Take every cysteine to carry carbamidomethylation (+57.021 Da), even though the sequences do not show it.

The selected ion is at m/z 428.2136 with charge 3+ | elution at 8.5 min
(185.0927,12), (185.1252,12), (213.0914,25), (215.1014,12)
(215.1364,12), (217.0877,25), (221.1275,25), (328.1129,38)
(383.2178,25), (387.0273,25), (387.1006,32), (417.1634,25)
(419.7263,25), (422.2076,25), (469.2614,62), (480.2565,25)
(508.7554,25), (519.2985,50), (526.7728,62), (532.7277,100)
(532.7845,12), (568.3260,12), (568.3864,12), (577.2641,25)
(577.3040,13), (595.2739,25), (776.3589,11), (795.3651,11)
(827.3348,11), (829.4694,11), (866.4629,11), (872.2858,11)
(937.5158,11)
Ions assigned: b2-H2O = 213.0914; b3-H2O = 328.1129; y6(2+) = 383.2178; b4 = 417.1634; precursor-H2O(3+) = 422.2076; y8(2+) = 469.2614; y4 = 519.2985; y9(2+) = 526.7728; y10(2+) = 577.3040; y8 = 937.5158
Likeliest peptide: ETDATFVESKR (near certain)
Elemental formula: C54H87N15O21
Monoisotopic mass: 1281.6201 Da
Mass error: -0.9 ppm
Matched intensity: 41%
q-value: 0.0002

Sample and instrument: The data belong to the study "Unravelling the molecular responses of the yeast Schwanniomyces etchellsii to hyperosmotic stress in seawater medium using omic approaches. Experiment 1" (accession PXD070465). Sample conditions: organism: Schwanniomyces etchellsii; strain: CECT 11406; material: yeast cells. Enzyme: trypsin. Instrument | TripleTOF 6600+.